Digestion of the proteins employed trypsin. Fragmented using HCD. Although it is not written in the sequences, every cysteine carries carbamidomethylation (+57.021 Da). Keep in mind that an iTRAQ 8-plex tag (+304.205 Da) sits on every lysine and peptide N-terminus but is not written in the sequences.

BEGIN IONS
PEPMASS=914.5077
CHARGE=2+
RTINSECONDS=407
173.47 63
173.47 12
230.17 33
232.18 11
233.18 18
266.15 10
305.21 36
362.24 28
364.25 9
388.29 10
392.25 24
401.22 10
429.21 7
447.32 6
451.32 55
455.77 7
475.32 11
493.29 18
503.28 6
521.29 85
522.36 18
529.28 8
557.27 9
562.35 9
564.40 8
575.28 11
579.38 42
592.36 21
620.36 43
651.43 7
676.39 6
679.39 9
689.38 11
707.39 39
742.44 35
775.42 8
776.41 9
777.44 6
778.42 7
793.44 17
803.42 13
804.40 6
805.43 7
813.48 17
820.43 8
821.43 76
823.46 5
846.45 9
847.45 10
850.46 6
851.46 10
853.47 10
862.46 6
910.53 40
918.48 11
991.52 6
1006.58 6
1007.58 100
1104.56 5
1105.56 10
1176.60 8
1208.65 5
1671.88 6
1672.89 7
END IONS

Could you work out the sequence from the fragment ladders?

Precursor (2+) at m/z 914.5077: neutral mass 1827.001 Da.

From a start of water plus a proton (19.018), the y ions read from the C-terminal end:
y1 451.32: +432.30 = K(+304.21)
y2 522.36: +71.04 = A
y3 579.38: +57.02 = G
y4 742.44: +163.06 = Y
y5 813.48: +71.04 = A
y6 910.53: +97.05 = P
y7 1007.58: +97.05 = P
y9 1208.65: +201.07 = a gap, perhaps N + S
Last y ion to MH+: 619.36 = a stretch that the mass alone does not identify

For the b series, read from the N-terminus and start from a proton (1.007):
b1 392.25: +391.24 = S with the terminal +304.21
b2 521.29: +129.04 = E
b3 620.36: +99.07 = V
b4 707.39: +87.03 = S
b5 821.43: +114.04 = N
b6 918.48: +97.05 = P

The peptide assignment is SEVSNPPAYGAK, for which the calculated mass is 1826.999 Da.

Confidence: 99%
Fragment ions: 266.15 = PPA internal, 305.21 = cleaved tag, 364.25 = a1+, 392.25 = b1+, 429.21 = PPAY internal, 451.32 = y1+, 455.77 = y6++, 493.29 = a2+, 503.28 = b2-H2O+, 521.29 = b2+, 522.36 = y2+, 557.27 = PPAYGA internal, 562.35 = y3-NH3+, 579.38 = y3+, 592.36 = a3+, 620.36 = b3+, 679.39 = a4+, 689.38 = b4-H2O+, 707.39 = b4+, 742.44 = y4+, 793.44 = a5+, 803.42 = b5-H2O+, 804.40 = b5-NH3+, 813.48 = y5+, 821.43 = b5+, 910.53 = y6+, 918.48 = b6+, 1007.58 = y7+, 1208.65 = y9+